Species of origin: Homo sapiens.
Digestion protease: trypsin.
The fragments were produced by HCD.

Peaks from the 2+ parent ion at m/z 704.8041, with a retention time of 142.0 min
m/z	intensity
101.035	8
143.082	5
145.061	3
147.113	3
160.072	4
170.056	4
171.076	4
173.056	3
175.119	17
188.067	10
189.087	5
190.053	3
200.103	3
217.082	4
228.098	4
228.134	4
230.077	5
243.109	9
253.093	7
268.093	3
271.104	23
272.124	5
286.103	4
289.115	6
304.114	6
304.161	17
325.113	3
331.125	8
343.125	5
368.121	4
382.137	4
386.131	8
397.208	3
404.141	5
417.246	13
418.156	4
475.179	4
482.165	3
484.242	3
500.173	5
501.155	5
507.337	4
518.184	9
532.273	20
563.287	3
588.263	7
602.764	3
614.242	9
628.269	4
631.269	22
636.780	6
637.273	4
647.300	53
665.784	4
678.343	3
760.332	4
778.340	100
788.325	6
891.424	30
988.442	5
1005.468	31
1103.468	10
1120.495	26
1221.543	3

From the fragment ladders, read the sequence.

The precursor is at m/z 704.8041, its charge is 2+, and its neutral mass is 1407.594 Da.

We read the y series from the C-terminus, starting from water plus a proton (19.018):
y1 175.119: +156.101 = R
y2 304.161: +129.042 = E
y3 417.246: +113.085 = L/I
y4 532.273: +115.027 = D
y5 647.300: +115.027 = D
y6 778.340: +131.040 = M
y7 891.424: +113.084 = L/I
y8 1005.468: +114.044 = N
y9 1120.495: +115.027 = D
y10 1221.543: +101.048 = T
The gap from the last y ion to the whole peptide (MH+) is 187.06, which corresponds to a gap (residues unknown)

b ions read from the N-terminal end; the starting point is a proton (1.007):
b1 101.035: +100.028 = G with the terminal +43.01
b2 188.067: +87.032 = S
b3 289.115: +101.048 = T
b4 404.141: +115.026 = D
b5 518.184: +114.043 = N
b6 631.269: +113.085 = L/I

matched_peptide = (carb)-GSTDNLMDDIER; calculated_mass = 1407.594 Da. The steps do not tell L from I, so the letters chosen there are not shown by the ladders.

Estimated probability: 0.99
Ion assignments:
y1 175.119
y2 304.161
y3 417.246
y4 532.273
y5 647.300
y6 778.340
y7 891.424
y8 1005.468
y9 1120.495
y10 1221.543
b1 101.035
b2 188.067
b3 289.115
b4 404.141
b5 518.184
b6 631.269
y6-H2O 760.332
y8-NH3 988.442
y9-NH3 1103.468
y10-NH3^2 602.764
b2-H2O 170.056
b3-H2O 271.104
b4-H2O 386.131
b5-H2O 500.173
b5-NH3 501.155
b6-NH3 614.242
a2 160.072
internal ST-H2O 171.076
internal ST 189.087
internal TD 217.082
internal NL 228.134
internal DN 230.077
internal STD-H2O 286.103
internal STD 304.114
internal TDN 331.125
internal STDN 418.156